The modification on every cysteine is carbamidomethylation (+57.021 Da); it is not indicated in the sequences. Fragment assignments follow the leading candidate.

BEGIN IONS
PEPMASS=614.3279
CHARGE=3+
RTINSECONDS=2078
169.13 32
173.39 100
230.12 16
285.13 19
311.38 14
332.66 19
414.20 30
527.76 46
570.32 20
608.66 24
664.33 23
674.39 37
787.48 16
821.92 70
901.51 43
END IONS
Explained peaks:
  674.39 y7
  787.48 y8 +L
  901.51 y9 +N
  285.13 b2 +FH
  664.33 b5 +IEH
  332.66 b5²⁺
  414.20 b6²⁺ +Y
  527.76 b8²⁺ +LN
  570.32 y6-NH3
  608.66 p-NH3³⁺
Assignment: FHIEHYLNLSAQGIAK (0.90)
Modified residues: none
Monoisotopic mass: 1839.9632 Da
Precursor error: -0.7 ppm
Share of listed intensity explained: 55%
Backbone bonds with an ion: 6 of 15
Organism: Ferrimicrobium acidiphilum
Order not fixed by the main ion series: F1-H2, I3-H5, S10-K16

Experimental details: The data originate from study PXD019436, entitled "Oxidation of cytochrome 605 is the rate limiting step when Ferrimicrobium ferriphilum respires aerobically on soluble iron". The analysed material came from Ferrimicrobium acidiphilum DSM 19497. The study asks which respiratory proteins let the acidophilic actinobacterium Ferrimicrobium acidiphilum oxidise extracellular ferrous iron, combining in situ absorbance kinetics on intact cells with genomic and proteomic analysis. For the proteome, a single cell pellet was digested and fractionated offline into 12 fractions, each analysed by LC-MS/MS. Recorded for this sample: run type: fraction series; strain: DSM 19497; material: cells; fraction: basic reverse phase fraction 03. The sample was digested using trypsin. The peptide ions were fragmented by HCD; the mass spectrometer was Orbitrap Fusion.